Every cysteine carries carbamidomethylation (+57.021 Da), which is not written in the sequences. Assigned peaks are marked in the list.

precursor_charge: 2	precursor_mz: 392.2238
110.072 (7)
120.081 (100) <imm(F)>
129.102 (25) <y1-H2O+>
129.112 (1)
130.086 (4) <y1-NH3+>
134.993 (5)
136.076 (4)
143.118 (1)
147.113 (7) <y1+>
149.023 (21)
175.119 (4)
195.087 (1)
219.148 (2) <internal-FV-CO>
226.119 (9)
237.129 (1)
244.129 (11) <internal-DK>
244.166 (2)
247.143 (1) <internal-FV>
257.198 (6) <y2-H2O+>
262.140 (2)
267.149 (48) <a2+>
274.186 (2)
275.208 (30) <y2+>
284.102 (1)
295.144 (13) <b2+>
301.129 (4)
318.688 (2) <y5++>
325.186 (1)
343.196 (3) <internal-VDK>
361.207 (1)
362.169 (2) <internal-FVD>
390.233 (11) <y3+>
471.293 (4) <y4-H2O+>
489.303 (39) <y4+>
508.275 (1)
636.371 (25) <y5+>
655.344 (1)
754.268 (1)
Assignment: FFVDKK
Assignment confidence: very strong
Modified residues: none
Formula: C39H58N8O9
Monoisotopic mass: 782.4327 Da
Intensity explained: 83%
Backbone bonds with an ion: 5 of 5
Protein: Inactive tyrosine-protein kinase PEAK1 (PEAK1, Q9H792)
Position in protein: 285-290

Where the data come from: Source species: Homo sapiens. Peptides were generated by digestion with trypsin. The peptide ions were fragmented by HCD.